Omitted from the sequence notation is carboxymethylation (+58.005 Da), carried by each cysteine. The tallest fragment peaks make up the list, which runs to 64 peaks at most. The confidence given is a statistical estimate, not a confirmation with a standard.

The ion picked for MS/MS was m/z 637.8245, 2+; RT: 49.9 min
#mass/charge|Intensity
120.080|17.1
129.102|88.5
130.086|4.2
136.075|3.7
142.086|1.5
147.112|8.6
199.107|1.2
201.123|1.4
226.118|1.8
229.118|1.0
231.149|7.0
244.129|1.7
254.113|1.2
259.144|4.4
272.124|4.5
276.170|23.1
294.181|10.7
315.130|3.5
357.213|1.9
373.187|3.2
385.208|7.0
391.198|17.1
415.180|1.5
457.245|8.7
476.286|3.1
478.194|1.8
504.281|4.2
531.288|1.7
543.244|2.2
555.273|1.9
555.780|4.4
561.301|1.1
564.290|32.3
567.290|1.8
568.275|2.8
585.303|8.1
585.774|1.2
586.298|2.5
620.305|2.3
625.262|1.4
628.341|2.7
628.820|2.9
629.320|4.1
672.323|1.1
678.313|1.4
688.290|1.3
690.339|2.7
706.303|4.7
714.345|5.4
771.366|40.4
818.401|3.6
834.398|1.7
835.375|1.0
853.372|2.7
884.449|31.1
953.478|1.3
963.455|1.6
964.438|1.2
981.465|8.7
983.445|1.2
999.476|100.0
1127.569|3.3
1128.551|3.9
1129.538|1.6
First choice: FKDLGEQYFK, probability 99%
Mods: none; Calculated monoisotopic mass: 1273.6343 Da; Explained intensity: 88%; Bonds covered: 9 of 9; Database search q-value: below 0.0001; Measured neutral mass: 1273.634 Da
Explained peaks:
y8: 999.476
y1-H2O: 129.102
y6: 771.366
y9^2: 564.290
y7: 884.449
b2: 276.170
b3: 391.198
immonium F: 120.080
y2: 294.181
b8: 981.465
y3: 457.245
y1: 147.112
y4: 585.303
y5: 714.345
y9-NH3^2: 555.780
b2-NH3: 259.144
y1-NH3: 130.086
b4: 504.281
parent-H2O^2 13C: 629.320
immonium Y: 136.075
b7: 818.401
int. GEQ: 315.130
y9: 1127.569
b3-H2O: 373.187
a4: 476.286
parent-H2O^2: 628.820
y4-NH3: 568.275
b6: 690.339
int. KDL: 357.213
y4-H2O: 567.290
int. GEQY: 478.194
int. KD: 244.129
b8-H2O: 963.455
int. DLGE: 415.180
int. DL-CO: 201.123
a8: 953.478
b8-NH3: 964.438
b5: 561.301
int. DL: 229.118

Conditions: The sample material stems from Sus scrofa. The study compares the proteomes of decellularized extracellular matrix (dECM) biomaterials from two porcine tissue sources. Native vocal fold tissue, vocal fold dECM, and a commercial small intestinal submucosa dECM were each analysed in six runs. The sample: material: vocal fold; treatment: native (not decellularized). The digest was prepared with trypsin. Spectra from Orbitrap Fusion.